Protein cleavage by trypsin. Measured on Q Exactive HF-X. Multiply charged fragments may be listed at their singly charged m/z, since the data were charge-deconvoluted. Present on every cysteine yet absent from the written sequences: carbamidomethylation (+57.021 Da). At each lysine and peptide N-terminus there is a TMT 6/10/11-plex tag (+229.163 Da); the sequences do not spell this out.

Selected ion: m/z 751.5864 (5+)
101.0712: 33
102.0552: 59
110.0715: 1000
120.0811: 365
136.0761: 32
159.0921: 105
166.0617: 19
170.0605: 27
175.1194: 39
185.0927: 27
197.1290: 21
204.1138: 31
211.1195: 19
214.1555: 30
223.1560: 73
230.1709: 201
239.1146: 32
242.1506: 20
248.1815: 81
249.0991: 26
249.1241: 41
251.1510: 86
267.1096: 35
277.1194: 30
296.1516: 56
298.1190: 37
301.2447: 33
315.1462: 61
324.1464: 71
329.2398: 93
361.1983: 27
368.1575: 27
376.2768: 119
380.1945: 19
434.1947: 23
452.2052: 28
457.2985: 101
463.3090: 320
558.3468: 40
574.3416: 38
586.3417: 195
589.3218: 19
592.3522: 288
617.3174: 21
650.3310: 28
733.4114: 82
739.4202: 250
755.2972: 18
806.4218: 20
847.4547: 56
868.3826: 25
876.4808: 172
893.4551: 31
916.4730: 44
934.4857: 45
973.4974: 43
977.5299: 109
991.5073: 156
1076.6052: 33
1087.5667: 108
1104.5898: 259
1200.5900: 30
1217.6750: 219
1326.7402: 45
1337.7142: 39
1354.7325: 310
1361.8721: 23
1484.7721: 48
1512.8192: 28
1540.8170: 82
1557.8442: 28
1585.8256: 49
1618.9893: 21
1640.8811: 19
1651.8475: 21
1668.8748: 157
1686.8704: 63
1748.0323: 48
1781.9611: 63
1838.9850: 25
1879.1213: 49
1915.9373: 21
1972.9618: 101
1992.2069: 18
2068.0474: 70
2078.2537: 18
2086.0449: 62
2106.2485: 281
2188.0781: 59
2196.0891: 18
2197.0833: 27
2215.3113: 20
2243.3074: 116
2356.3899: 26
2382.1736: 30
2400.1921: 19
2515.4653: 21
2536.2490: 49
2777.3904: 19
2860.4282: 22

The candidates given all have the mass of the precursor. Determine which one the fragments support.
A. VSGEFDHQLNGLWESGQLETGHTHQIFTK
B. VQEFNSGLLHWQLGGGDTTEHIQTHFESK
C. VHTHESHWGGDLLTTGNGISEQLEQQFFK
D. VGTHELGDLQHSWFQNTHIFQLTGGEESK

Best fit: B

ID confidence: 0.99
Assignments: imm(Q) at 101.0712; imm(E) at 102.0552; imm(H) at 110.0715; imm(F) at 120.0811; imm(W) at 159.0921; internal TH-CO at 211.1195; internal QL-CO at 214.1555; y2-H2O++ at 223.1560; whole tag at 230.1709; internal TH at 239.1146; internal QL at 242.1506; internal EH-H2O at 249.0991; internal EF-CO at 249.1241; internal LH at 251.1510; internal EH at 267.1096; internal EF at 277.1194; internal HW-CO at 296.1516; a1 at 301.2447; internal WQ at 315.1462; internal HW at 324.1464; b1 at 329.2398; internal TEH at 368.1575; y1 at 376.2768; internal EHI at 380.1945; internal HWQ at 452.2052; b2 at 457.2985; y2 at 463.3090; a3 at 558.3468; y3-H2O at 574.3416; b3 at 586.3417; y3 at 592.3522; b4 at 733.4114; y4 at 739.4202; b5 at 847.4547; y5 at 876.4808; b6-H2O at 916.4730; b6 at 934.4857; b7-H2O at 973.4974; y6 at 977.5299; b7 at 991.5073; b8-NH3 at 1087.5667; b8 at 1104.5898; y19++ at 1200.5900; b9 at 1217.6750; a10 at 1326.7402; b10-NH3 at 1337.7142; b10 at 1354.7325; y10 at 1484.7721; a11 at 1512.8192; b11 at 1540.8170; y11 at 1585.8256; a12 at 1640.8811; b12-NH3 at 1651.8475; b12 at 1668.8748; y12 at 1686.8704; b13 at 1781.9611; b14 at 1838.9850; y15 at 1915.9373; y16 at 1972.9618; b17 at 2068.0474; y17 at 2086.0449; y18-H2O at 2196.0891; y18-NH3 at 2197.0833; b20-NH3 at 2382.1736; y19 at 2400.1921; b21 at 2536.2490; b23 at 2777.3904; b24-H2O at 2860.4282